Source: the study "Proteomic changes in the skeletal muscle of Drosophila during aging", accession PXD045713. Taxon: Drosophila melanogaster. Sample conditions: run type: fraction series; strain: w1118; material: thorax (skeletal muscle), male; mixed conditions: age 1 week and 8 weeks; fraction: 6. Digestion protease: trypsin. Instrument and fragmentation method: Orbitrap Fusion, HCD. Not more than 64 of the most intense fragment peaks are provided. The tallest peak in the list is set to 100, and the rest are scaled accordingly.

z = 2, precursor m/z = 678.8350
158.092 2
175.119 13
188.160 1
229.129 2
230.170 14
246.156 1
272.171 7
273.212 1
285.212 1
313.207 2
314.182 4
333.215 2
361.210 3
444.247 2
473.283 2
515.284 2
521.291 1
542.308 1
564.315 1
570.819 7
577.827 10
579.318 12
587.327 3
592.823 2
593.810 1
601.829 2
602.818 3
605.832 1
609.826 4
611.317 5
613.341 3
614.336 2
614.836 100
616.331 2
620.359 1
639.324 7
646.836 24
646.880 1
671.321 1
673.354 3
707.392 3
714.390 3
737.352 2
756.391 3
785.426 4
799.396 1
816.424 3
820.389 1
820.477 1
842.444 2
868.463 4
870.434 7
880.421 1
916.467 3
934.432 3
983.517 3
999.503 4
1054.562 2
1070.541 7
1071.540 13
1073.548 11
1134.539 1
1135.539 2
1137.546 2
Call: [TMT6plex]-MM[Oxidation]ATGM[Oxidation]NIAR
Confidence: probable, 85%
Not ruled out: [TMT6plex]-M[Oxidation]MATGM[Oxidation]NIAR (unlikely, 5%)
Positional isomers that this scan does not fully resolve.
Modified residues: a TMT 6/10/11-plex tag on the N-terminus, oxidation on M2 and oxidation on M6; Theoretical neutral mass: 1355.6563 Da; Matched intensity: 26%; Neutral mass: 1355.655 Da; Residues the ladder does not order: M2-G5, N7-I8
Interpreted peaks, assuming the first: 646.84 (parent-CH4SO 2+) | 230.17 (tag ion) | 175.12 (y(1)) | 785.43 (y(8)-CH4SO) | 934.43 (b(7)-CH4SO) | 361.21 (b(1)) | 673.35 (b(5)-CH4SO) | 613.34 (y(6)-CH4SO) | 714.39 (y(7)-CH4SO) | 515.28 (b(3)-CH4SO) | 229.13 (y(2)-NH3) | 616.33 (b(4)-CH4SO) | 444.25 (b(2)-CH4SO) | 473.28 (y(4)) | 333.22 (a(1)) | 158.09 (y(1)-NH3) | 737.35 (b(5)) | 820.39 (b(6)-CH4SO) | 246.16 (y(2))